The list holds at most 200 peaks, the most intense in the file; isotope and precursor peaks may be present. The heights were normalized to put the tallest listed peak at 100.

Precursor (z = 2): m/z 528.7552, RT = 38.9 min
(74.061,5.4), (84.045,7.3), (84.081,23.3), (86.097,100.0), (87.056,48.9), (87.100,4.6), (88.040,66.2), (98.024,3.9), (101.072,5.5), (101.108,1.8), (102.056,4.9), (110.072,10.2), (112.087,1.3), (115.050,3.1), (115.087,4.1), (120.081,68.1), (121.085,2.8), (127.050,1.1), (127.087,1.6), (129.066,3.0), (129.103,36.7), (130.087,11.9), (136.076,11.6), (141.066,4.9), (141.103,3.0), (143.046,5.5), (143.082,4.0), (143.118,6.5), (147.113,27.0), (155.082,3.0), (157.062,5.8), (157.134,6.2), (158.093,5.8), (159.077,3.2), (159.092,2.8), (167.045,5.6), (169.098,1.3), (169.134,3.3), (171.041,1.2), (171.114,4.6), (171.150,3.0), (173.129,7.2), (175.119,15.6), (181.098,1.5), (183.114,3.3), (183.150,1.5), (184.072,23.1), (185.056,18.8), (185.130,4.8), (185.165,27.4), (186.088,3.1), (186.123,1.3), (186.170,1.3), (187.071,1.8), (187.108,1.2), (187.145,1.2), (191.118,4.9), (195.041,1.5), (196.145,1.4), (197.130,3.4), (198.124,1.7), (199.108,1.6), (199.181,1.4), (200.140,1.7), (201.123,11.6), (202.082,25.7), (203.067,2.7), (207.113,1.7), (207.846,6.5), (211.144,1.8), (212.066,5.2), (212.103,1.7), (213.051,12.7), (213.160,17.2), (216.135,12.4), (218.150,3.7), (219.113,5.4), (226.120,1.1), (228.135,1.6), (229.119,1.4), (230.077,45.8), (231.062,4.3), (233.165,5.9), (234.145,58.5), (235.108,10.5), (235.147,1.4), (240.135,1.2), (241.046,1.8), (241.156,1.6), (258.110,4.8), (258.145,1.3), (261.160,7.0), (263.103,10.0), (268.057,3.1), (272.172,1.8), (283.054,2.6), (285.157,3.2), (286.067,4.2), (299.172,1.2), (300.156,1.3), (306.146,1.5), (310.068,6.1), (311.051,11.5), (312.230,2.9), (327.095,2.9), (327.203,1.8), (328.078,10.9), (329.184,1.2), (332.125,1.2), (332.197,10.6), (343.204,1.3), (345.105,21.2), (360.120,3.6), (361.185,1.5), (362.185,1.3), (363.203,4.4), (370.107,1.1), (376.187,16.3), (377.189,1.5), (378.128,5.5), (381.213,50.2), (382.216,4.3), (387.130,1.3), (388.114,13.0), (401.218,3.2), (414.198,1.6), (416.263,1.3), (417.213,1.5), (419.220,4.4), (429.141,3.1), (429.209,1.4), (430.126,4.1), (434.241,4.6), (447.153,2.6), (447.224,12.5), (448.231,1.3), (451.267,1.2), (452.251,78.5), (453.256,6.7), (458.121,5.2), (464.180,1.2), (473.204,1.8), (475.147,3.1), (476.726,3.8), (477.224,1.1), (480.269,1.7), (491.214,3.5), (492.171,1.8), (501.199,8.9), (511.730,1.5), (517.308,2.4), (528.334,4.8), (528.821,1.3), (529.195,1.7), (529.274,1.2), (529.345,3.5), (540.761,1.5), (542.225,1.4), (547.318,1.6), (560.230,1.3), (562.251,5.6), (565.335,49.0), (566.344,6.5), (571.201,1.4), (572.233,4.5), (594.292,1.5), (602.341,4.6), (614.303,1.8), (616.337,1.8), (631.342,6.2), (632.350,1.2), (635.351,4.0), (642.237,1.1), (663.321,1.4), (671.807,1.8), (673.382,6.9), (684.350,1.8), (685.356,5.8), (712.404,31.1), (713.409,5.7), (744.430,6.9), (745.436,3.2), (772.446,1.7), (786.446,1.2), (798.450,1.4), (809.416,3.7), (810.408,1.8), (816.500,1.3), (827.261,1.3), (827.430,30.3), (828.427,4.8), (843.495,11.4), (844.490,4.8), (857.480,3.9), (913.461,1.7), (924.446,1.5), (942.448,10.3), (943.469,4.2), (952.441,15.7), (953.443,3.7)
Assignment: NDDFLAFSK (prob. 0.99)
Modified residues: none
Chemical formula: C48H69N11O16
Error: +3.3 ppm
Bonds covered: 7 of 8
Order not shown by the fragments: N1-D2
Fragment assignments:
84.081	imm K-17
86.097	imm L/I
87.056	a1
87.100	imm L/I 13C
88.040	imm D
101.108	imm K
120.081	imm F
121.085	imm F 13C
129.103	y1-18
130.087	y1-17
147.113	y1
157.134	int LA-28
185.130	int LA
191.118	int AF-28
202.082	a2
203.067	int DD-28
207.113	int FS-28
212.066	b2-18
213.051	b2-17
216.135	y2-18
219.113	int AF
230.077	b2
231.062	int DD
233.165	int FL-28
234.145	y2
235.108	int FS
235.147	y2 13C
261.160	int FL
263.103	int DF
306.146	int AFS
327.095	b3-18
328.078	b3-17
332.197	int FLA
345.105	b3
363.203	y3-18
376.187	int DFL
377.189	int DFL 13C
378.128	int DDF
381.213	y3
382.216	y3 13C
434.241	y4-18
447.224	int DFLA
448.231	int DFLA 13C
452.251	y4
453.256	y4 13C
464.180	a4
475.147	b4-17
491.214	int DDFL
492.171	b4
565.335	y5
712.404	y6
713.409	y6 13C
809.416	y7-18
810.408	y7-17
827.430	y7
828.427	y7 13C
924.446	y8-18
Probable co-eluting peptide: LVVLNALDAK [z=2] - b2 213.160, y2 218.150, b3 312.230, y6 631.342, y7 744.430, y8 843.495

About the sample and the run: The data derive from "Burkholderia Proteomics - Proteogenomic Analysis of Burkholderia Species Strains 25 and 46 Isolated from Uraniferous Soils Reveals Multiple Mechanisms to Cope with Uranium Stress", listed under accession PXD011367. The sample was prepared from Burkholderia sp. H5.7(2011). The peptides result from digestion with trypsin. Instrument used: Q Exactive.